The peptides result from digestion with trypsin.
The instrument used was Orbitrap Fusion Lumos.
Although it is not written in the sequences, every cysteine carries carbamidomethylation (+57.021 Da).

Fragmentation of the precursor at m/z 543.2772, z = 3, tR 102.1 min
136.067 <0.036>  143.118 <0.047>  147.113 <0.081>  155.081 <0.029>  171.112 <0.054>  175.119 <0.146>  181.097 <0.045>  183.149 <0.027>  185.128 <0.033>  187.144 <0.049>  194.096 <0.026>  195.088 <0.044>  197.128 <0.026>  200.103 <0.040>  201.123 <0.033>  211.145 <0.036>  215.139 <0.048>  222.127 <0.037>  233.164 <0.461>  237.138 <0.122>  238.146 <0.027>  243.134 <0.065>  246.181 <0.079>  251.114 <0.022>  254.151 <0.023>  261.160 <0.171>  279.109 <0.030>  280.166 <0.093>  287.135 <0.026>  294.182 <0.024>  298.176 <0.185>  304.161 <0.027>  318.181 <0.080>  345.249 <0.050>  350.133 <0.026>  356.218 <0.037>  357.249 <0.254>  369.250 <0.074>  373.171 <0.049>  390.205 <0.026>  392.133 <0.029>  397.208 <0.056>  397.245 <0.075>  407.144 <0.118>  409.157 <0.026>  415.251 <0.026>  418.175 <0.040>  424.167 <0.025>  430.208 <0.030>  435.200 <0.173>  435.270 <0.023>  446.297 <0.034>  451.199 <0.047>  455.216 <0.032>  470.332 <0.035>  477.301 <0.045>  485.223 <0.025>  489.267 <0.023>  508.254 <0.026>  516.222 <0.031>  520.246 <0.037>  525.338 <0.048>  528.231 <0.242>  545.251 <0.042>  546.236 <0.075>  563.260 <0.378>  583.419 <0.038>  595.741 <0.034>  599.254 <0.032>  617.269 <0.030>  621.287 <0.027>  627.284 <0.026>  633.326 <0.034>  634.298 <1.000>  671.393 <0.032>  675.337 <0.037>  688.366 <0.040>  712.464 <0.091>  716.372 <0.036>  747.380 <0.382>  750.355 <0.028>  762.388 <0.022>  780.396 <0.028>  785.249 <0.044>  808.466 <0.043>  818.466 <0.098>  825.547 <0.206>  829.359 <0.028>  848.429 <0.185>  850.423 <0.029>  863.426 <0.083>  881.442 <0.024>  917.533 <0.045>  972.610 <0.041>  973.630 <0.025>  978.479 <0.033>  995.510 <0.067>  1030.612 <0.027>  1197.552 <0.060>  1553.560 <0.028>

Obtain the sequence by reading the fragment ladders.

The neutral mass is 1626.810 Da for the 3+ precursor at m/z 543.2772.

The y-ion series, read from the C-terminus, with a start of 19.018 (water plus a proton):
y1 175.119: +156.101 = R
y2 304.161: +129.042 = E
y3 435.200: +131.039 = M
y4 563.260: +128.060 = Q
y5 634.298: +71.038 = A
y6 747.380: +113.082 = L/I
y7 848.429: +101.049 = T
y ion 1197.552: +349.123 = perhaps W + Y (order unknown)
MH+ exceeds the last y ion by 430.27, corresponding to a gap, left open

Beginning at a proton (1.007), read the b ions from the N-terminus:
b2 261.160: +260.153 = perhaps F + L/I (order unknown)
b3 318.181: +57.021 = G
b ion 633.326: +315.145 = a gap, left open
b ion 780.396: +147.070 = F
b ion 881.442: +101.046 = T

Joining the ladders at b 318.181 and y 1197.552: 113.09 = L/I
Joining the ladders at b 633.326 and y 1197.552: 202.05 = perhaps D + S (order unknown)

From these steps alone: [260.153]GL[202.05]FTLAQMER. L = Leu or Ile.

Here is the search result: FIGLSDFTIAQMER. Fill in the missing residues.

260.153 Da is FI, whose residues add up to 260.152.
202.05 Da is SD, whose residues add up to 202.059.
The peptide's calculated mass is 1626.808 Da.

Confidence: 0.99
Matched peaks:
  143.118 int(IG-CO)
  171.112 int(IG)
  175.119 y1
  185.128 int(IA)
  187.144 int(TI-CO)
  197.128 int(TI-H2O)
  200.103 int(AQ)
  201.123 int(LS)
  215.139 int(TI)
  233.164 a2
  261.160 b2
  287.135 y2-NH3
  304.161 y2
  318.181 b3
  350.133 int(SDF)
  373.171 int(GLSD)
  418.175 y3-NH3
  435.200 y3
  545.251 y4-H2O
  546.236 y4-NH3
  563.260 y4
  617.269 y5-NH3
  633.326 b6
  634.298 y5
  747.380 y6
  762.388 b7-H2O
  780.396 b7
  848.429 y7
  863.426 b8-H2O
  881.442 b8
  978.479 y8-NH3
  1197.552 y10